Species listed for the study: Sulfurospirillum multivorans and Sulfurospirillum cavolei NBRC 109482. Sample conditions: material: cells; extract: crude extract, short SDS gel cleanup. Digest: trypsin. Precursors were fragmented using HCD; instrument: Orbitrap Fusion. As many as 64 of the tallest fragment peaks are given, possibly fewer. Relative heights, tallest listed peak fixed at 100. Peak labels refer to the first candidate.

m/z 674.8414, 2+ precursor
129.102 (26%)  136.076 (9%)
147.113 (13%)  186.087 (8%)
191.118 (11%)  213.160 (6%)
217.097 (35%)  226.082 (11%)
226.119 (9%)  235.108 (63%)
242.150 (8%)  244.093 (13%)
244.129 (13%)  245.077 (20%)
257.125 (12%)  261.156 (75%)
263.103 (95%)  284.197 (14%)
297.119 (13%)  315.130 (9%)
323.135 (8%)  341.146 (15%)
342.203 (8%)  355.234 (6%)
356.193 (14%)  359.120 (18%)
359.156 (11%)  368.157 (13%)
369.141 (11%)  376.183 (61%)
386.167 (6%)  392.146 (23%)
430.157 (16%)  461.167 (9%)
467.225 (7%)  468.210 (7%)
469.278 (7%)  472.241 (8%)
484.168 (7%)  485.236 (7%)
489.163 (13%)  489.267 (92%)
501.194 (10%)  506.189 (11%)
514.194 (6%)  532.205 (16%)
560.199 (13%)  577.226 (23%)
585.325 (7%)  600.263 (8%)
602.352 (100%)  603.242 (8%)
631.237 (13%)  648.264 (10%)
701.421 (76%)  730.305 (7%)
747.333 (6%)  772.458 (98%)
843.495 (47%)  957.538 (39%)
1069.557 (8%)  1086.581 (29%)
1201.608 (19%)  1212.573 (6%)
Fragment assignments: 147.11 y1 +K | 261.16 y2 +N | 376.18 y3 +D | 489.27 y4 +L | 602.35 y5 +I | 701.42 y6 +V | 772.46 y7 +A | 843.50 y8 +A | 957.54 y9 +N | 1086.58 y10 +E | 1201.61 y11 +D | 263.10 b2 +FD | 392.15 b3 +E | 506.19 b4 +N | 577.23 b5 +A | 648.26 b6 +A | 747.33 b7 +V | 129.10 y1-H2O | 244.13 y2-NH3 | 359.16 y3-NH3 | 472.24 y4-NH3 | 585.33 y5-NH3 | 1069.56 y10-NH3 | 489.16 b4-NH3 | 560.20 b5-NH3 | 631.24 b6-NH3 | 730.31 b7-NH3 | 235.11 a2 | 186.09 NA internal | 213.16 VI internal | 226.08 EN-H2O internal | 242.15 AAV internal | 244.09 EN internal | 245.08 DE internal | 257.13 NAA internal | 284.20 AVI internal | 297.12 ENA-H2O internal | 315.13 ENA internal | 342.20 ILD internal | 355.23 AAVI internal | 356.19 NAAV internal | 359.12 DEN internal | 386.17 ENAA internal | 430.16 DENA internal
Top candidate: FDENAAVILDNK - 99%
Mods: none
Calculated monoisotopic mass: 1347.6670 Da
Error: +0.9 ppm
Intensity explained: 85%
Bond coverage: 11 of 11
Protein: Large ribosomal subunit protein uL14 (rplN, A0AA86E0N2)